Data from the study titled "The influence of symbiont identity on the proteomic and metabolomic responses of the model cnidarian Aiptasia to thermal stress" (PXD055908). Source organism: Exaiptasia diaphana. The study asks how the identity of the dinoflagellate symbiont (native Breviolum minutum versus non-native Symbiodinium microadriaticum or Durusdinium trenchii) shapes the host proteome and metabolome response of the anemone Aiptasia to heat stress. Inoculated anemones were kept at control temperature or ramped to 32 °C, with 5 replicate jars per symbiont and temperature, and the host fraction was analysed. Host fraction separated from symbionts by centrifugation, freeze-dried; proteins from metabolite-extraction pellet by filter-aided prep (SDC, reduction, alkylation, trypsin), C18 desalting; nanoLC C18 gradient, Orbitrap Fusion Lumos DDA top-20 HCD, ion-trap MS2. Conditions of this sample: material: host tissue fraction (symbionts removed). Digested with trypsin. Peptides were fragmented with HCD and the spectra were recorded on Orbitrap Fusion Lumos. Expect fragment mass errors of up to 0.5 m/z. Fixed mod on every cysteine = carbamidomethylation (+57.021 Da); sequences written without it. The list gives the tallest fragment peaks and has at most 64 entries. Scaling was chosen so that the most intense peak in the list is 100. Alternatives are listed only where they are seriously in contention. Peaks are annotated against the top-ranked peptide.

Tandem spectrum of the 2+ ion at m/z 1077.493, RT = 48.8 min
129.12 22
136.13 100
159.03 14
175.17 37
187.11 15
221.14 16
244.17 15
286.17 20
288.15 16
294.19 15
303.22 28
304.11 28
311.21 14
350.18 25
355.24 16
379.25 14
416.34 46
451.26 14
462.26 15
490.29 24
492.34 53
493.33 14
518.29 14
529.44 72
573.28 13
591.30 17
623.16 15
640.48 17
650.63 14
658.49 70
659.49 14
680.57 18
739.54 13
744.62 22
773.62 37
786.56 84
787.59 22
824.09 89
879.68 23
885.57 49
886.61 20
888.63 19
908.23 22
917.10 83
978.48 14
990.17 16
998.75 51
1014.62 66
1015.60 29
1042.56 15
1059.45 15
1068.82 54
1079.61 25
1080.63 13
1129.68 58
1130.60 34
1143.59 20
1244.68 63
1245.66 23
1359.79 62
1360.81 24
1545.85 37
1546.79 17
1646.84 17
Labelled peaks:
136.13  Y immonium
159.03  b2+
175.17  y1+
286.17  y2-NH3+
294.19  a3+
303.22  y2+
304.11  b3-H2O+
379.25  b4+
416.34  y3+
490.29  b5-H2O+
529.44  y4+
591.30  b6-H2O+
623.16  y10++
640.48  y5-H2O+
658.49  y5+
659.49  y5+ 13C
680.57  y11++
773.62  y13++
786.56  y6+
787.59  y6+ 13C
824.09  y14++
879.68  y15-H2O++
885.57  y7+
886.61  y7+ 13C
888.63  y15++
908.23  y16-H2O++
917.10  y16++
998.75  y17++
1014.62  y8+
1015.60  y8+ 13C
1068.82  prec-H2O++
1129.68  y9+
1130.60  y9+ 13C
1244.68  y10+
1245.66  y10+ 13C
1359.79  y11+
1360.81  y11+ 13C
1545.85  y13+
1546.79  y13+ 13C
1646.84  y14+
Match: GTYGETGEDDDEVKELLQR - secure
PTMs: none
Calculated mass: 2152.9760 Da
Explained intensity: 78%
Backbone bonds with an ion: 16 of 18
Protein: Reticulocalbin-3 (A0A913Y6S9)
Residues: 130-148
Species: Exaiptasia diaphana
Precursor neutral mass: 2152.971 Da